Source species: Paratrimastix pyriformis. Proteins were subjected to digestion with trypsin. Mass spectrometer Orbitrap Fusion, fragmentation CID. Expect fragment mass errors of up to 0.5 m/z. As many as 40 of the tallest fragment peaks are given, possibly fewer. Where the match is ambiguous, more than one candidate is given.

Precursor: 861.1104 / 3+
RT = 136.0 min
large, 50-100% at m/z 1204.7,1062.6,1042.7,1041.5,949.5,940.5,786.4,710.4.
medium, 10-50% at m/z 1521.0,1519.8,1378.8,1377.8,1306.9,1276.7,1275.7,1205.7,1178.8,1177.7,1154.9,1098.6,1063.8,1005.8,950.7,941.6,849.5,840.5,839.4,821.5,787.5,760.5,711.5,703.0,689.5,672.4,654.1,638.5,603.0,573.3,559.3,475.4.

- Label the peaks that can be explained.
  573.3 y4+ | 710.4 y5+ | 839.4 y6+ | 940.5 y7+ | 1041.5 y8+ | 603.0 y9++ | 1275.7 y10+ | 638.5 y10++ | 703.0 y11++ | 1519.8 y12+ | 760.5 y12++ | 559.3 b3+ | 672.4 b4+ | 786.4 b5+ | 949.5 b6+ | 475.4 b6++ | 1177.7 b8+ | 654.1 b9++ | 1377.8 b10+ | 689.5 b10++ | 821.5 b12++ | 1154.9 b17++ | 1062.6 b7+ or y17++ | 711.5 y5+ iso1 | 787.5 b5+ iso1 | 941.6 y7+ iso1 | 950.7 b6+ iso1 | 1042.7 y8+ iso1 | 1178.8 b8+ iso1 | 1276.7 y10+ iso1 | 1378.8 b10+ iso1

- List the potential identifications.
  [TMT6plex]-DITLNYIDEAYTTEHWIVR
Certainty: firm, 99%

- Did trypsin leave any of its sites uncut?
  Count: 0.